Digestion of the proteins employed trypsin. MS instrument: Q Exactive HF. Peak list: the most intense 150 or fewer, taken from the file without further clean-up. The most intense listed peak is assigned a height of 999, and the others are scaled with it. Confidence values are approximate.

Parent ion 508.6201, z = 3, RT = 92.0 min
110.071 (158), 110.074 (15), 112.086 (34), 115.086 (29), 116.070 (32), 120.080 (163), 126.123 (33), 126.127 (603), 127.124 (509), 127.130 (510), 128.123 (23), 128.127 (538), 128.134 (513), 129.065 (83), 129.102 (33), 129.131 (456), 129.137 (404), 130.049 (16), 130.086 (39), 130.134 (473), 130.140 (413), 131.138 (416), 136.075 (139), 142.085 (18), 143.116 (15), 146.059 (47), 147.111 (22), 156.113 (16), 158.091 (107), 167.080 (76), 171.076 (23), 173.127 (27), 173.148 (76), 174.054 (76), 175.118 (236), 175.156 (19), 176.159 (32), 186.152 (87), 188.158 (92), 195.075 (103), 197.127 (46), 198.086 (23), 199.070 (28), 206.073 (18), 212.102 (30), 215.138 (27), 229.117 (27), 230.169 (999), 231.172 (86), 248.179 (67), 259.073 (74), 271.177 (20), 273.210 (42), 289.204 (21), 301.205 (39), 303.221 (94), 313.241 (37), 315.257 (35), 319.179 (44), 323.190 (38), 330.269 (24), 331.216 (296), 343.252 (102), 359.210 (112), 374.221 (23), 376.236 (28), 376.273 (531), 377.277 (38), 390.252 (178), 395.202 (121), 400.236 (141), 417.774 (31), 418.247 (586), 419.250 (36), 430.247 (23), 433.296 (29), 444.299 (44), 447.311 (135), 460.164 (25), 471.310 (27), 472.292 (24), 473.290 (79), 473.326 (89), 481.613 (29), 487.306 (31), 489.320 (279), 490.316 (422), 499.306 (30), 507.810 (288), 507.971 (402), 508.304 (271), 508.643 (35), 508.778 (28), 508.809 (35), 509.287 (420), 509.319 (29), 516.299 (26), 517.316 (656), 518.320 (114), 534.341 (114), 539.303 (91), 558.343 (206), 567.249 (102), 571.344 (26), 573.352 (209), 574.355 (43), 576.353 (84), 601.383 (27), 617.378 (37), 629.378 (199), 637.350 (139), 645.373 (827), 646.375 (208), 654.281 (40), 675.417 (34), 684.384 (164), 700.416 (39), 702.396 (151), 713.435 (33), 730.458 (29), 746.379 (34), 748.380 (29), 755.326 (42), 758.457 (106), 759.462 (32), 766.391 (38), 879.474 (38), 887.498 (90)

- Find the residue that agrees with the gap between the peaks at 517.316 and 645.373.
  A gap of 128.057 fits glutamine (Q), residue mass 128.059.

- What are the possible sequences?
  (+229.16)-TSVQIEM(+15.99)NK(+229.16)
Certainty: very strong

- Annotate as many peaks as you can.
  - y1, 376.273
- y2, 490.316
- y3, 637.350
- y3^2+, 319.179
- y4, 766.391
- y5, 879.474
- b1, 331.216
- b2, 418.247
- b3, 517.316
- b4, 645.373
- b5, 758.457
- b6, 887.498
- y2-NH3, 473.290
- y3-CH4SO, 573.352
- y4-CH4SO, 702.396
- y4-H2O, 748.380
- b2-H2O, 400.236
- b3-H2O, 499.306
- a1, 303.221
- a2, 390.252
- a3, 489.320
- a4, 617.378
- a5, 730.458
- whole tag, 230.169
- tag reporter, 126.123
- tag reporter, 126.127
- tag reporter, 127.124
- tag reporter, 127.130
- tag reporter, 128.123
- tag reporter, 128.127
- tag reporter, 128.134
- tag reporter, 129.131
- tag reporter, 129.137
- tag reporter, 130.134
- tag reporter, 130.140
- tag reporter, 131.138
- whole tag iso1, 231.172
- y1 iso1, 377.277
- b2 iso1, 419.250
- b3 iso1, 518.320
- y3-CH4SO iso1, 574.355
- b4 iso1, 646.375
- b5 iso1, 759.462

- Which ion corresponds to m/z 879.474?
  The signal at m/z 879.474 is annotated y5: the last 5 residues (IEMNK), charge 1+.

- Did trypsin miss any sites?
  No site was missed.